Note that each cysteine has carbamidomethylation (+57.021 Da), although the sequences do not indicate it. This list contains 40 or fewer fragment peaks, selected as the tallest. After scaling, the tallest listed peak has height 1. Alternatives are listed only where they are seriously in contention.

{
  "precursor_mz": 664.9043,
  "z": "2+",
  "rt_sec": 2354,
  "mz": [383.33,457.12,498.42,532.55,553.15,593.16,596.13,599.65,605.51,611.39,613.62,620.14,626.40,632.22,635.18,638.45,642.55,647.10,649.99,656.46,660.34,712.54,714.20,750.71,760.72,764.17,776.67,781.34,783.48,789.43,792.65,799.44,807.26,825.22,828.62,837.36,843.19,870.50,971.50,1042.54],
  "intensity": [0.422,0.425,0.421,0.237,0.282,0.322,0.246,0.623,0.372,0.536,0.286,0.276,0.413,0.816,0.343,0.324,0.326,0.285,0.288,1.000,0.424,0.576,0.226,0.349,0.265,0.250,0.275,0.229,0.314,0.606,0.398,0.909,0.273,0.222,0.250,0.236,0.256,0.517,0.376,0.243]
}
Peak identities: b7 799.44; b7-H2O 781.34; y8++ or b8++ 457.12
Putative peptide: ITSDRLLIKGGR
Match confidence: 60%
Measured neutral mass: 1327.794 Da

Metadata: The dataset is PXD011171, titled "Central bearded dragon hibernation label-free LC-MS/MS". The sample is from Pogona vitticeps. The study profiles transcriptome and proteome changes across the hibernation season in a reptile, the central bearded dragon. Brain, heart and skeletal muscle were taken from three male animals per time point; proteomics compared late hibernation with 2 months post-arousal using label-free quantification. Protease for the digest: trypsin. Spectra were acquired on Orbitrap Fusion Lumos. Fragment tolerance: 0.5 m/z.